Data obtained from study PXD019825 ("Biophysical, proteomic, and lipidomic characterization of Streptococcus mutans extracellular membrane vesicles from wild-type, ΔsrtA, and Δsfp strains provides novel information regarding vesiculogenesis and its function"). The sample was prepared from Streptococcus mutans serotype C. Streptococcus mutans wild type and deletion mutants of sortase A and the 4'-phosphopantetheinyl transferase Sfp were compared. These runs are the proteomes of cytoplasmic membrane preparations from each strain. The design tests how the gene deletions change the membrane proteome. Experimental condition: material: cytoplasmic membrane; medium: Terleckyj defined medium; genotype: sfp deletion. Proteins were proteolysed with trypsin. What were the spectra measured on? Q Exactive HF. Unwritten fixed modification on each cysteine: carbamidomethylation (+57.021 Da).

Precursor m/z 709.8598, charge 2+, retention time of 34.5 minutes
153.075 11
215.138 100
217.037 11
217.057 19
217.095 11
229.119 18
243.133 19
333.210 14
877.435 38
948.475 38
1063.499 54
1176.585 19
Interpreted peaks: 333.210 y3 +SVK, 877.435 y9, 948.475 y10 +A, 1063.499 y11 +D, 1176.585 y12 +L, 243.133 b2 +EI, 215.138 a2, 229.119 int. LD
ID: EILDASNNTGASVK - 90%
Calculated mass: 1417.7049 Da
Cleavages seen: 5 of 13
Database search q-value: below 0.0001
Species: Streptococcus mutans
Residues the ladder does not order: E1-I2, S6-A11, S12-K14